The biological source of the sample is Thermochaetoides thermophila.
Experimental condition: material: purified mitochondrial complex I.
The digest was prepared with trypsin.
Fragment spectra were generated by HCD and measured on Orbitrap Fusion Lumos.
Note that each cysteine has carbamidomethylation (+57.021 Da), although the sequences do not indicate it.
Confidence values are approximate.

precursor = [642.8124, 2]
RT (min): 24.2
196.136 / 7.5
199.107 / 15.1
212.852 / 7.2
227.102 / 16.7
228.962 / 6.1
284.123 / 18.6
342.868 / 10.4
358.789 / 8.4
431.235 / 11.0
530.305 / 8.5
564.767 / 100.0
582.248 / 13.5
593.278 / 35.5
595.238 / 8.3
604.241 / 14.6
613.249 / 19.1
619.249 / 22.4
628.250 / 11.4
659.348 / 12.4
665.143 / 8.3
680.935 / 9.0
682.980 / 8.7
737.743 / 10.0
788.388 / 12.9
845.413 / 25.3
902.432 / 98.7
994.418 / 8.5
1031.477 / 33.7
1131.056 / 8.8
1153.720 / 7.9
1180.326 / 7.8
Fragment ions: 431.235 (y4), 530.305 (y5 +V), 659.348 (y6 +E), 788.388 (y7 +E), 845.413 (y8 +G), 902.432 (y9 +G), 1031.477 (y10 +E), 564.767 (y11++ +P), 593.278 (y12++ +G), 199.107 (int(PE-CO)), 227.102 (int(PE)), 284.123 (int(GPE))
First choice: VGPEGGEEVQGAR - 0.99
Mods: none
Formula: C52H85N17O21
Theoretical neutral mass: 1283.6106 Da
Explained intensity: 66%
Cleavages seen: 9 of 12
From protein: NADH-ubiquinone oxidoreductase-like protein (CTHT_0029890, G0S8H4)
Protein positions: 115-127
Taxon: Chaetomium thermophilum
Measured neutral mass: 1283.610 Da